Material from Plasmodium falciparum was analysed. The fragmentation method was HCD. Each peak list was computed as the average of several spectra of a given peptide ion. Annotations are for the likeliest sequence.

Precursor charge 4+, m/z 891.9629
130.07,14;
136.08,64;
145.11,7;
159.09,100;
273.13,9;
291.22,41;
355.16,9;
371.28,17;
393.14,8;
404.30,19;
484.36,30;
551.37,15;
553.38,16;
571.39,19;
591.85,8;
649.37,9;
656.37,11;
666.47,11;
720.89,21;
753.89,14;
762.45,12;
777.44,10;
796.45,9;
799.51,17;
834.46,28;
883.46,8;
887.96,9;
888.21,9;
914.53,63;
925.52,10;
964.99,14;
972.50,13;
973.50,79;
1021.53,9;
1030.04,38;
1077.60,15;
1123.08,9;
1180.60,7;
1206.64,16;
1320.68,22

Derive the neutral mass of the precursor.
Multiplying (m/z − 1.00728) by 4 gives a neutral mass of 3563.822 Da.

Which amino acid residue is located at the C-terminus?
It is lysine (K).

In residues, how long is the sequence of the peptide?
25 residues.

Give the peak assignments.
{"y1+ +K(itraq4)": 291.22, "y2+ +I": 404.30, "y3+ +F": 551.37, "y5+ +NM": 796.45, "y7++ +NK(itraq4)": 591.85, "y8++ +E": 656.37, "y9++ +E": 720.89, "y10++ +I": 777.44, "y11++ +N": 834.46, "y13++ +YD": 973.50, "y14++ +L": 1030.04, "y15++ +W": 1123.08, "b2+ +(itraq4)-IL": 371.28, "b3+ +L": 484.36, "b4+ +S": 571.39, "b6+ +LD": 799.51, "b7+ +D": 914.53, "b8+ +Y": 1077.60, "b9+ +E": 1206.64, "b10+ +N": 1320.68, "y12-NH3++": 883.46, "y13-NH3++": 964.99, "y14-NH3++": 1021.53, "b4-H2O+": 553.38, "b5-H2O+": 666.47, "int YDN": 393.14, "immonium Y": 136.08, "immonium W": 159.09, "tag ion": 145.11}

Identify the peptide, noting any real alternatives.
1. (itraq4)-ILLSLDDYENWLYDNIEENK(itraq4)NMFIK(itraq4), 0.99

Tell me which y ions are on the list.
y1, y2, y3, y5, y7, y8, y9, y10, y11, y13, y14 and y15.